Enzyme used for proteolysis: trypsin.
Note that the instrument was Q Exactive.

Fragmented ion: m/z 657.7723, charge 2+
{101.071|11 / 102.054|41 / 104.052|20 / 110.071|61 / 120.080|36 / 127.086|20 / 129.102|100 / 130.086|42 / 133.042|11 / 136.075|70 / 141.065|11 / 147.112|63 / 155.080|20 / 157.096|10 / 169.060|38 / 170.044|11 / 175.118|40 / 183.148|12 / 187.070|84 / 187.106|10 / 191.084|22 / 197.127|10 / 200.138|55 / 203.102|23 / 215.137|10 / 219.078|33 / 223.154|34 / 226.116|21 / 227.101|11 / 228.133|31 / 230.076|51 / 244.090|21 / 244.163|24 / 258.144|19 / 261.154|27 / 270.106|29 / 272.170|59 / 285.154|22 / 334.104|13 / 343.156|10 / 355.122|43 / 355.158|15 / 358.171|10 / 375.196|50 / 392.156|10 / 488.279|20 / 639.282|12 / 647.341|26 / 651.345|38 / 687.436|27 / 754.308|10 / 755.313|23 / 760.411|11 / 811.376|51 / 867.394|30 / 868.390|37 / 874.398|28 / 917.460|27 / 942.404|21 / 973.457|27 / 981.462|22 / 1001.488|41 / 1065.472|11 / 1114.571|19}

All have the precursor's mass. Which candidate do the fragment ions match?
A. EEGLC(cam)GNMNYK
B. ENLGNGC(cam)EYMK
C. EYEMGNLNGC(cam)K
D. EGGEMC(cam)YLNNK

EGGEMC(cam)YLNNK, candidate D. Matched b and y ion counts: 1 for A, 2 for B, 1 for C and 9 for D.

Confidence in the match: 99%
Ion assignments:
mz,ion
147.11,y1+
261.15,y2+
375.20,y3+
488.28,y4+
651.35,y5+
811.38,y6+
942.40,y7+
187.07,b2+
244.09,b3+
129.10,y1-H2O+
130.09,y1-NH3+
358.17,y3-NH3+
169.06,b2-H2O+
355.12,b4-H2O+
102.05,a1+
104.05,M immonium
133.04,C(cam) immonium
136.08,Y immonium